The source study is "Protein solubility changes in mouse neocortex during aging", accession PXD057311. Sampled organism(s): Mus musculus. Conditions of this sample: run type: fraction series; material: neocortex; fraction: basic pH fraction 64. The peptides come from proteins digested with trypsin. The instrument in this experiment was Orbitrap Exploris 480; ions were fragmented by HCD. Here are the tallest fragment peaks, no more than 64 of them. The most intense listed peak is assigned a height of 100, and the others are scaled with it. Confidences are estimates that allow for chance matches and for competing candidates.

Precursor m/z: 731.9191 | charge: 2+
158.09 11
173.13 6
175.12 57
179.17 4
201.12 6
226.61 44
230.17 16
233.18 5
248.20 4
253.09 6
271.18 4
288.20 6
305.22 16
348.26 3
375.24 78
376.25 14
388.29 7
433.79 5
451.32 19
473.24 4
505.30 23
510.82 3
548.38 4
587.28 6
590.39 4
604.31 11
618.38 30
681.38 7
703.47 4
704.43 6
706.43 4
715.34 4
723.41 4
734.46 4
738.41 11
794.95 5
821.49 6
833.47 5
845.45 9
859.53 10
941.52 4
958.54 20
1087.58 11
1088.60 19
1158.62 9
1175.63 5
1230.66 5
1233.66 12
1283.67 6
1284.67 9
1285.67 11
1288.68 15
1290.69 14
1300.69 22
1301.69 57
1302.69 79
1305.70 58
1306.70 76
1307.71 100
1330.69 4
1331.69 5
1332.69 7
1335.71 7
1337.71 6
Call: [+304.2071]-AELLQGGDSLR
Confidence in the match: 0.99
Monoisotopic mass: 1461.8112 Da | Error: +8.5 ppm | Cleavages seen: 7 of 10 | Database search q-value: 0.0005 | Protein's organism: Mus musculus | Precursor neutral mass: 1461.824 Da
Peak labels: 175.12 (y1); 288.20 (y2); 375.24 (y3); 604.31 (y6); 845.45 (y8); 958.54 (y9); 1087.58 (y10); 376.25 (b1); 505.30 (b2); 618.38 (b3); 859.53 (b5); 1088.60 (b8); 1175.63 (b9); 158.09 (y1-NH3); 271.18 (y2-NH3); 473.24 (y4-NH3); 587.28 (y6-NH3); 715.34 (y7-NH3); 941.52 (y9-NH3); 348.26 (a1); 590.39 (a3); 723.41 (p-NH3++); 305.22 (intact tag)